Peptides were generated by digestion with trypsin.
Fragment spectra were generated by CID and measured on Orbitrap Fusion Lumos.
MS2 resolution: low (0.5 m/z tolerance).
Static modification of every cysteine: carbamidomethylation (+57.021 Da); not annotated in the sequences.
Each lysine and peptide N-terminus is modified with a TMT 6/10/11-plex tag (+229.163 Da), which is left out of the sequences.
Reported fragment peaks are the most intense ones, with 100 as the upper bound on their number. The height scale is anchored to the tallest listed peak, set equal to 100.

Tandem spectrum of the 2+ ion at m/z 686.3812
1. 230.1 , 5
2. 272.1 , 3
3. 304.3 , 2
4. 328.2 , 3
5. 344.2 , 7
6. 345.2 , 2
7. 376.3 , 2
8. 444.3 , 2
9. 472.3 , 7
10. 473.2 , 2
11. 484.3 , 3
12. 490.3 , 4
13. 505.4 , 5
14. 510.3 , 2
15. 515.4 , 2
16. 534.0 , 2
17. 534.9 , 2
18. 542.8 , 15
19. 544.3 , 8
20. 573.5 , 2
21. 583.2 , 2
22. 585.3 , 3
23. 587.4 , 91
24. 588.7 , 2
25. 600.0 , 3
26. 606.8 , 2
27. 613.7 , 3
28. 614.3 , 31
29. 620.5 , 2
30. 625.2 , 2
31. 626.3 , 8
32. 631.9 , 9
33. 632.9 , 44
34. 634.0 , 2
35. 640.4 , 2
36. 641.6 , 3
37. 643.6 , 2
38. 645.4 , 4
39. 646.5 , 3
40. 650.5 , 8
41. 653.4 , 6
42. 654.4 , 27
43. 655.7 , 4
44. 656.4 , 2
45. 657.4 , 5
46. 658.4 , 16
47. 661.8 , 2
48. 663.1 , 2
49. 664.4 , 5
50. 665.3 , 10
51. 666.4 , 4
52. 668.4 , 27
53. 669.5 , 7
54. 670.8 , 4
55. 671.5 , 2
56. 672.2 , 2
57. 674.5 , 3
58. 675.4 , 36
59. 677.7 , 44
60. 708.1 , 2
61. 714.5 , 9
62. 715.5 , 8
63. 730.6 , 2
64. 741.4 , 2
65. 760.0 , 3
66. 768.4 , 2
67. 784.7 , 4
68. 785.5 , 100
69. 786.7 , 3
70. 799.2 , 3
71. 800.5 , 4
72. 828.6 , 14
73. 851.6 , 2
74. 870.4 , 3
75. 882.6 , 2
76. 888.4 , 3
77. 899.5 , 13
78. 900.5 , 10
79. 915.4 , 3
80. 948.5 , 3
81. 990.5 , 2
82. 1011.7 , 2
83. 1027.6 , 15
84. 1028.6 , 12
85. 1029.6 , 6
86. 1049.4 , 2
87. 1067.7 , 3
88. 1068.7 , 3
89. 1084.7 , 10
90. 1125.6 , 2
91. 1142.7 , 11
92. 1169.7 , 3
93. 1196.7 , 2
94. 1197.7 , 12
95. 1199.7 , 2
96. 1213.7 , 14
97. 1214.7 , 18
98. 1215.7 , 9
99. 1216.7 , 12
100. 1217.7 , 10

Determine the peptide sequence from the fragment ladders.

Precursor record: m/z 686.3812 | charge 2+ | neutral mass 1370.748 Da.

y series, reading in from the C-terminus, initial value water plus a proton (19.018):
y? 544.3: +525.3 = a stretch that the mass alone does not identify
y? 657.4: +113.1 = L/I
y? 714.5: +57.1 = G
y? 785.5: +71.0 = A
y? 900.5: +115.0 = D
y? 1028.6: +128.1 = Q
MH+ minus the last y ion: 343.2 = N with the terminal +229.16

In the b series, reading runs from the N-terminus and begins at a proton (1.007):
b1 344.2: +343.2 = N with the terminal +229.16
b2 472.3: +128.1 = Q
b3 587.4: +115.1 = D
b4 658.4: +71.0 = A
b6 828.6: +170.2 = a gap consistent with A + V, or G + L/I
b7 899.5: +70.9 = A
b8 1027.6: +128.1 = Q
b9 1084.7: +57.1 = G
b10 1197.7: +113.0 = L/I
Last b ion to MH+ minus water: 156.0 = R

It matches NQDAGLAQGLR, which is 1370.747 Da by calculation. Note that the steps do not separate L from I.

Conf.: confident, 99%
Ion assignments: b1 at 344.2, a2 at 444.3, b2 at 472.3, b2 13C at 473.2, y5 at 544.3, b3 at 587.4, y6 at 657.4, b4 at 658.4, parent-18^2+ at 677.7, y7 at 714.5, y8 at 785.5, y8 13C at 786.7, a6 at 800.5, b6 at 828.6, b7 at 899.5, y9 at 900.5, y10-17 at 1011.7, b8 at 1027.6, y10 at 1028.6, y10 13C at 1029.6, b9 at 1084.7, a10 at 1169.7, b10 at 1197.7